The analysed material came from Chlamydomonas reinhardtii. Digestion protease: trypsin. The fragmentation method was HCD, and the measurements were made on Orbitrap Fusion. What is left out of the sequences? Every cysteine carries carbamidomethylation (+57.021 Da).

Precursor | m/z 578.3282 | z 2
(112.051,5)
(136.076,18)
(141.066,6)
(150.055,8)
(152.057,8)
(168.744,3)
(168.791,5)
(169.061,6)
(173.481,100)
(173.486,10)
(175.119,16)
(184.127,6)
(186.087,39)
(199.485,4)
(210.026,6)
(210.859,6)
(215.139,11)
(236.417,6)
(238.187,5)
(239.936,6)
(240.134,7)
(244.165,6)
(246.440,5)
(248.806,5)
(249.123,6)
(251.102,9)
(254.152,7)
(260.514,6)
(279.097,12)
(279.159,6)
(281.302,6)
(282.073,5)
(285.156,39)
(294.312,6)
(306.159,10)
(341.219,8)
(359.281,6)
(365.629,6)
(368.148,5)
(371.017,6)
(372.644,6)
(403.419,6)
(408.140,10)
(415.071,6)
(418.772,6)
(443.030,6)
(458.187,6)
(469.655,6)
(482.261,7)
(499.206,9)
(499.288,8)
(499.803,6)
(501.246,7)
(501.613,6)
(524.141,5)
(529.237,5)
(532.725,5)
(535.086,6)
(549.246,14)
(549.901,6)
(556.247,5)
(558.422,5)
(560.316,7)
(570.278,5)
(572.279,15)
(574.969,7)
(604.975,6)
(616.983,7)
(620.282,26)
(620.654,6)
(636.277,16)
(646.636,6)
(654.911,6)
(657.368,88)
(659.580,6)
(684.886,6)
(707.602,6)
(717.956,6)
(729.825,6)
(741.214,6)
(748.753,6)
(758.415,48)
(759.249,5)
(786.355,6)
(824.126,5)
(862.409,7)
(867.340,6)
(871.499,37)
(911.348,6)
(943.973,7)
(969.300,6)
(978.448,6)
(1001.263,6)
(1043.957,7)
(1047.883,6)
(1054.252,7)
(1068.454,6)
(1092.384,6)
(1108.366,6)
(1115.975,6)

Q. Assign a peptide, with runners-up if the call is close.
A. ANVLTPSAVQR (confident)

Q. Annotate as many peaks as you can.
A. b2-NH3 169.061; y1 175.119; b2 186.087; b3 285.156; b5-NH3 482.261; b5 499.288; y5 560.316; y6 657.368; y7 758.415; y8 871.499

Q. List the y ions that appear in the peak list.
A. y1, y5, y6, y7 and y8.